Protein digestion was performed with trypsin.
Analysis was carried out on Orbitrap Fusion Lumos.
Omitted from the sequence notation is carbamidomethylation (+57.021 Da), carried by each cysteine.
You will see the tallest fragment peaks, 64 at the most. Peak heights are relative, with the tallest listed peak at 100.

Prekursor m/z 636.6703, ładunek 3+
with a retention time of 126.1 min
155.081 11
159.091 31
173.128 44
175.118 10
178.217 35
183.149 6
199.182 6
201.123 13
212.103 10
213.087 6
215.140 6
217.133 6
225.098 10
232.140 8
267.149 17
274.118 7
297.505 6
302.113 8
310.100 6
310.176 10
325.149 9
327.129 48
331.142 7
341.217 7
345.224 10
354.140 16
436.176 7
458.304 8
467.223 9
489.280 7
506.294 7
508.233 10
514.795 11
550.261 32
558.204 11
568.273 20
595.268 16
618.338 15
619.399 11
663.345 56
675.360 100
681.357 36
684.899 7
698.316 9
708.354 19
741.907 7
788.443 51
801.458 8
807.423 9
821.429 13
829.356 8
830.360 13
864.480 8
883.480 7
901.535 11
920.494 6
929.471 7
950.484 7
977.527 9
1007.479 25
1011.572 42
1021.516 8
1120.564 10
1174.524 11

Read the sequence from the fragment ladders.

The precursor m/z of 636.6703 at charge 3+ translates to a neutral mass of 1906.989 Da.

The y-ion series, read from the C-terminus, with a start of 19.018 (water plus a proton):
y1 175.118: +156.100 = R
y2 232.140: +57.022 = G
y3 345.224: +113.084 = L/I
y4 458.304: +113.080 = L/I
y5 618.338: +160.034 = C(+57.02)
y6 675.360: +57.022 = G
y7 788.443: +113.083 = L/I
y8 901.535: +113.092 = L/I
The whole peptide (MH+) lies 1006.46 above the last y ion, matching a gap, left open

Here is the b series, read from the N-terminus and starting from a proton (1.007):
b2 225.098: +224.091 = a gap consistent with H + S
b3 354.140: +129.042 = E
b4 467.223: +113.083 = L/I
b5 568.273: +101.050 = T
b6 681.357: +113.084 = L/I
b? 1007.479: +326.122 = a gap consistent with Y + Y
b? 1120.564: +113.085 = L/I

Result: [224.091 Da]ELTL[326.122 Da]LLGCLLGR, incomplete where a mass is shown. Each L may be isoleucine.

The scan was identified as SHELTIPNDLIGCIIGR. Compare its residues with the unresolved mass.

Gap 224.091 -> SH (224.091)
Gap 326.122 -> PND (326.123)
Peptide mass: 1906.993 Da (calculated).

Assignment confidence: 99%
Assignments:
175.118  y1
232.140  y2
345.224  y3
458.304  y4
618.338  y5
675.360  y6
788.443  y7
901.535  y8
225.098  b2
354.140  b3
467.223  b4
568.273  b5
681.357  b6
1007.479  b9
1120.564  b10
550.261  b5-H2O
663.345  b6-H2O
212.103  PN internal
215.140  LT internal
327.129  PND internal
331.142  IGC internal